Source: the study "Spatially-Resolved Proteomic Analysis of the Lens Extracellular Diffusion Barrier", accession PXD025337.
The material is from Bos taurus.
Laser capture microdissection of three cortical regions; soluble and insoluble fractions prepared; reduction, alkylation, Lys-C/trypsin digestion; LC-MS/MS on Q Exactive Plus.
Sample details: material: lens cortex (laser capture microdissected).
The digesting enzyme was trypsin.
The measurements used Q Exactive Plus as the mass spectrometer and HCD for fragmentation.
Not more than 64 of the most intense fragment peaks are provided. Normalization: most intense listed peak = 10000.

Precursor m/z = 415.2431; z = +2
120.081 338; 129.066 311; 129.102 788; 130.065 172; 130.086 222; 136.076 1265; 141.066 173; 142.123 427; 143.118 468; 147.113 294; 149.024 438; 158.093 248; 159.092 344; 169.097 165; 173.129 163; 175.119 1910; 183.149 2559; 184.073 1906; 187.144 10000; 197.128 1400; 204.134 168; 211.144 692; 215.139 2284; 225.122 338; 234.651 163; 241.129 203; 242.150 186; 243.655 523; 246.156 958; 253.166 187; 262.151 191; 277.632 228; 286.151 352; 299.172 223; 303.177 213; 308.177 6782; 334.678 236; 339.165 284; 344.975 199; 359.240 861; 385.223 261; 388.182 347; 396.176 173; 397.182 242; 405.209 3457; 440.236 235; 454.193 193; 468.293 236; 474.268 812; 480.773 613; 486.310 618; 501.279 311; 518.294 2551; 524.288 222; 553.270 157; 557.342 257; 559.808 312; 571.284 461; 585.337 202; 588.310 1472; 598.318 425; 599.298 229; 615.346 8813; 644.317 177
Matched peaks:
m/z 187.14: a2
m/z 615.35: y5
m/z 308.18: y5^2
m/z 405.21: y3
m/z 183.15: int. IP-CO
m/z 518.29: y4
m/z 215.14: b2
m/z 197.13: b2-H2O
m/z 211.14: int. IP
m/z 598.32: y5-NH3
m/z 286.15: y2-H2O
m/z 388.18: y3-NH3
m/z 468.29: int. PITR
m/z 299.17: y5-H2O^2
Best match: TIPITRE
Conf.: likely, 80%